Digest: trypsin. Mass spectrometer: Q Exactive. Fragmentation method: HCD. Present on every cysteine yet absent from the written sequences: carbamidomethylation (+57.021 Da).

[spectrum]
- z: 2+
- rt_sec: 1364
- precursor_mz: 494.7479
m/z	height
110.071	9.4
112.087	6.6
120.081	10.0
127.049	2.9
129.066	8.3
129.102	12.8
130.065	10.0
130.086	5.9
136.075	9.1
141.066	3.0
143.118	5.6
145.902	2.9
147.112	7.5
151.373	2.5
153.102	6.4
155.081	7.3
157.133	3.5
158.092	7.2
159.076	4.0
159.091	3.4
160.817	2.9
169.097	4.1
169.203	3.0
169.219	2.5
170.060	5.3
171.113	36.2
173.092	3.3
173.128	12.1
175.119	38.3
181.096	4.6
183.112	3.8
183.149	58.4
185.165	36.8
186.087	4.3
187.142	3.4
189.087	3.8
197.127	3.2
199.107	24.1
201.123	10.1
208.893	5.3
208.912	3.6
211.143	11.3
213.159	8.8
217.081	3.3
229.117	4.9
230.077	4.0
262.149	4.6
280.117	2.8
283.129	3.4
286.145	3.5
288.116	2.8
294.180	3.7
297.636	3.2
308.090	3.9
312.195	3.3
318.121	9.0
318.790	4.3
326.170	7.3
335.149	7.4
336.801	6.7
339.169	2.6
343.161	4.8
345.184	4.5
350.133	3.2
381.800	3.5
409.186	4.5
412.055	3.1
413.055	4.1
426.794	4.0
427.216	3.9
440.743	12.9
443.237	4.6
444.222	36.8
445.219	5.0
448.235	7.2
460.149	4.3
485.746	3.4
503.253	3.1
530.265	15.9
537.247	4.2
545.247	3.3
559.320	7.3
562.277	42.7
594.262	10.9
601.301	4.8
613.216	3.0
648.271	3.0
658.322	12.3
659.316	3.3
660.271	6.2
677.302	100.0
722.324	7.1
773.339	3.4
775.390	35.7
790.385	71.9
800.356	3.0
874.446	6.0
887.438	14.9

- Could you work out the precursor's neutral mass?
  987.481 Da, where the mass equals 2 times (m/z − 1.00728).

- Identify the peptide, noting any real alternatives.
  1) TPIDNLCR: 99%

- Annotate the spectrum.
  m/z 112.087: imm R-NH3
m/z 158.092: y1-NH3
m/z 171.113: a2
m/z 175.119: y1
m/z 181.096: b2-H2O
m/z 183.149: internal PI-CO
m/z 199.107: b2
m/z 201.123: internal ID-CO
m/z 211.143: internal PI
m/z 229.117: internal ID
m/z 230.077: internal DN
m/z 294.180: b3-H2O
m/z 312.195: b3
m/z 318.121: y2-NH3
m/z 326.170: internal PID
m/z 335.149: y2
m/z 343.161: internal IDN
m/z 427.216: b4
m/z 444.222: y7 2+
m/z 448.235: y3
m/z 485.746: precursor-H2O 2+
m/z 545.247: y4-NH3
m/z 562.277: y4
m/z 660.271: y5-NH3
m/z 677.302: y5
m/z 790.385: y6
m/z 887.438: y7

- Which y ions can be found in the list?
  y1, y2, y3, y4, y5, y6 and y7.

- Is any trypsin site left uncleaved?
  No.